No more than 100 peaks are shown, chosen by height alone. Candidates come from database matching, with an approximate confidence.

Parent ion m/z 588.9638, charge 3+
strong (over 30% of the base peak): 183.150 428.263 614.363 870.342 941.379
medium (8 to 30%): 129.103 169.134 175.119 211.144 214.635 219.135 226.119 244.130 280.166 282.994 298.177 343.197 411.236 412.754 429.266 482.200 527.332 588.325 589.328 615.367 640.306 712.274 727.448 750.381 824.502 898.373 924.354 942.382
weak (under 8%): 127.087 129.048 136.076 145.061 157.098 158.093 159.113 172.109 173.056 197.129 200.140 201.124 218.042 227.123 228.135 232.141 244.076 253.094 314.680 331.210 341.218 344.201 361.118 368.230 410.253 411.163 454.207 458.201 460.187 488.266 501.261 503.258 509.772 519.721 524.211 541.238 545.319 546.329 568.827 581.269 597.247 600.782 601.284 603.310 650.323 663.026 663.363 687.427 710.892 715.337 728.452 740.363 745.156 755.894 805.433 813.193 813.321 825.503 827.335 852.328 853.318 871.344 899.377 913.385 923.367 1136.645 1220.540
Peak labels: int VG-CO = 129.103, int VG = 157.098, y1-NH3+ = 158.093, int VP-CO = 169.134, y1+ = 175.119, int PI-CO = 183.150, int VP = 197.129, int IS = 201.124, int PI = 211.144, y4++ = 214.635, int GAP = 226.119, int GAP isotope = 227.123, y2+ = 232.141, int HD = 253.094, int PIS-H2O = 280.166, int PIS = 298.177, y3+ = 331.210, b3+ = 361.118, y4-H2O+ = 410.253, int HDTG = 411.163, y4-NH3+ = 411.236, y8++ = 412.754, y4+ = 428.263, y4+ isotope = 429.266, b4+ = 460.187, b10++ = 519.721, y5+ = 527.332, b5+ = 597.247, y6+ = 614.363, y6+ isotope = 615.367, b6+ = 712.274, y7+ = 727.448, y7+ isotope = 728.452, b7+ = 813.321, y8+ = 824.502, y8+ isotope = 825.503, b8-H2O+ = 852.328, b8+ = 870.342, b8+ isotope = 871.344, a9+ = 913.385, b9-H2O+ = 923.367, b9+ = 941.379, b9+ isotope = 942.382, b12-H2O+ = 1220.540
Candidate peptides:
1) [+43.0058]-GMEVHDTGAPISVPVGR [0.90]
Mods: carbamylation on the N-terminus | Elemental formula: C74H121N23O25S | Monoisotopic mass: 1763.8625 Da | Precursor error: +4.0 ppm | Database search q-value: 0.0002 | Protein: ATP synthase subunit beta (atpD, A0A0S4KNY5) | Organism: Candidatus Nitrospira | Neutral mass: 1763.870 Da

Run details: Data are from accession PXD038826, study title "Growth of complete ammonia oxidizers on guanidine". Species sampled: Candidatus Nitrospira inopinata. The enzyme used for digestion was trypsin. Spectra were recorded on Q Exactive HF using HCD fragmentation.